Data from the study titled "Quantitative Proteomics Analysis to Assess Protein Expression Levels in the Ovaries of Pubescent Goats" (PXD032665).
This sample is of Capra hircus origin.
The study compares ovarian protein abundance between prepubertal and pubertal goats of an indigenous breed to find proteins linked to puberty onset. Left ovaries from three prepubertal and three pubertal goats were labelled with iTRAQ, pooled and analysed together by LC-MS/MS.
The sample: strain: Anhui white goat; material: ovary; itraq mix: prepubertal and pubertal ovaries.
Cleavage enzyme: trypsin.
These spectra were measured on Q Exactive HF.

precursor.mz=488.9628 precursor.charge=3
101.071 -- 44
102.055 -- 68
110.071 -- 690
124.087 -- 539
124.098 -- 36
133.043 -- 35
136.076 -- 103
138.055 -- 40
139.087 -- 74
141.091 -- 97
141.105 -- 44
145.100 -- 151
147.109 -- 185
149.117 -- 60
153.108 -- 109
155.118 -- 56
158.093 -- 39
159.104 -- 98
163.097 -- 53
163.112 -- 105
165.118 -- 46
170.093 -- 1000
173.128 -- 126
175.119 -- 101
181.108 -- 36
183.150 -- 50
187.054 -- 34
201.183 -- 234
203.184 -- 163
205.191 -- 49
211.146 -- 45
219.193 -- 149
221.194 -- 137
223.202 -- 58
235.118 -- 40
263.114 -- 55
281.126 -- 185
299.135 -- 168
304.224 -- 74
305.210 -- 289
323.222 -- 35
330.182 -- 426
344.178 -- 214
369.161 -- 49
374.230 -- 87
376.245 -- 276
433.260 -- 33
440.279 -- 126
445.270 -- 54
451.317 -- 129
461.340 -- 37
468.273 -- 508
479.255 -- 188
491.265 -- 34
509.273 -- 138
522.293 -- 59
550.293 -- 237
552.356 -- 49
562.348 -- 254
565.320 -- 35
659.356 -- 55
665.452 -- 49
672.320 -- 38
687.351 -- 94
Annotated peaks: immonium H 110.071, cleaved tag 305.210, b3++ 344.178, y1 451.317, b1 479.255, a2 522.293, b2 550.293, y2 552.356, a3 659.356, y3 665.452, b3 687.351
Possible peptides:
  [iTRAQ8plex]-C[Propionamide]AHILTK[iTRAQ8plex], probability 0.60
Observed mass: 1463.867 Da